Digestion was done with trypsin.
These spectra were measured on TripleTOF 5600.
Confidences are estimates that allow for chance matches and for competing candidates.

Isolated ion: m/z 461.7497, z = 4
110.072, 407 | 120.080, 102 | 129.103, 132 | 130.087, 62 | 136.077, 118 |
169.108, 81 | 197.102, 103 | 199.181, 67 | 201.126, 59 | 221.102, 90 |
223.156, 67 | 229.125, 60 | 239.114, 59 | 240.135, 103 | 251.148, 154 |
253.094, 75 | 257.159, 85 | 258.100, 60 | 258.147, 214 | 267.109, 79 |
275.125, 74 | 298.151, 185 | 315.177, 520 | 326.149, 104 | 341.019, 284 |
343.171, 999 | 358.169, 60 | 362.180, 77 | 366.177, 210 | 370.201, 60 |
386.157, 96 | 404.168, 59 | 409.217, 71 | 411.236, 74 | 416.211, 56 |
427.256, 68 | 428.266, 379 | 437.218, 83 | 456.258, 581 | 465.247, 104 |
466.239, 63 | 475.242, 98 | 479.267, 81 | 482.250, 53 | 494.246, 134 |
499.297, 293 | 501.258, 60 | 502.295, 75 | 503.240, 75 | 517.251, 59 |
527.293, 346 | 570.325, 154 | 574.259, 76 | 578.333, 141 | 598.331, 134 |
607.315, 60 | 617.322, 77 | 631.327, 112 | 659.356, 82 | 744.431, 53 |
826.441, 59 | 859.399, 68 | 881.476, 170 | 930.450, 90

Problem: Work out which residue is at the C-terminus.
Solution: That is lysine (K).

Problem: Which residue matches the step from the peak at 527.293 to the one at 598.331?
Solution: The gap comes to 71.038. The residue that fits is alanine (A), residue mass 71.037.

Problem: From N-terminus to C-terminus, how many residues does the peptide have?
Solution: Peptide length = 16 residues.

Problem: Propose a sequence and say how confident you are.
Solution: RGELAAVEHHLENLQK - 99%

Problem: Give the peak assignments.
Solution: b3 343.171, b4 456.258, a3 315.177, immonium H 110.072, b5 527.293, a5 499.297, y2-NH3 258.147, int. VEH 366.177, y7 881.476, int. HL 251.148, b6 598.331, y1-H2O 129.103, b3-NH3 326.149, b2-NH3 197.102, int. EHH-H2O 386.157, y2-H2O 257.159, y11^2+ 659.356, int. EH 267.109, y4 502.295, int. HH 275.125, int. HL-CO 223.156, y1-NH3 130.087, y8-NH3^2+ 501.258, b11^2+ 607.315, int. EHH 404.168, int. EH-CO 239.114, b8 826.441, int. EHHL 517.251, y6 744.431, b9^2+ 482.250

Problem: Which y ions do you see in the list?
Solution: y4, y6, y7 and y11.

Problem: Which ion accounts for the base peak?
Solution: The identity of the m/z 343.171 peak is b3: the first 3 residues (RGE), charge 1+.